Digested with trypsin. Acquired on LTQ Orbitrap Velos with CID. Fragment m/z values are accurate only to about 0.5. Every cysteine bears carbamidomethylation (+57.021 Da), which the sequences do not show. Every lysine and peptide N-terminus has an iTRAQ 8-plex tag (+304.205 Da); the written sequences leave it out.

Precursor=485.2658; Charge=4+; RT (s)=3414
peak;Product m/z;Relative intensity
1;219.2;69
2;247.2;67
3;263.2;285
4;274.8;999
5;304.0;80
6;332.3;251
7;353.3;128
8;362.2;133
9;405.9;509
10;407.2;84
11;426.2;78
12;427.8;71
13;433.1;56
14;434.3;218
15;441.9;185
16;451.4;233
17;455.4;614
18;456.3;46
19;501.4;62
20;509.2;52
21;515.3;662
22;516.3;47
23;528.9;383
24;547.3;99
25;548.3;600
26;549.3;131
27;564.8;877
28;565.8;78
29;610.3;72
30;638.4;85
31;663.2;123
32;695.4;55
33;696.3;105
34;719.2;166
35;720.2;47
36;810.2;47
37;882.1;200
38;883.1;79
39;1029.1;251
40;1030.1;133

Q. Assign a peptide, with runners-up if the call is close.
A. ELGDYFVFDPK (0.99)

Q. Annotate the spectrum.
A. 274.8: y_2(2+) | 332.3: y_3(2+) | 405.9: y_4(2+) or a_1 | 434.3: b_1 or y_1-NH3 | 441.9: b_5(2+) | 451.4: y_1 | 455.4: y_5(2+) | 515.3: b_6(2+) | 528.9: y_6(2+) | 547.3: b_2 | 548.3: y_2 | 549.3: y_2 M+1 | 564.8: b_7(2+) | 610.3: y_7(2+) | 638.4: b_8(2+) | 663.2: y_3 | 696.3: y_9(2+) | 719.2: b_4 | 720.2: b_4 M+1 | 810.2: y_4 | 882.1: b_5 | 883.1: b_5 M+1

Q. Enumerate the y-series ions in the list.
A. y1, y2, y3, y4, y5, y6, y7 and y9.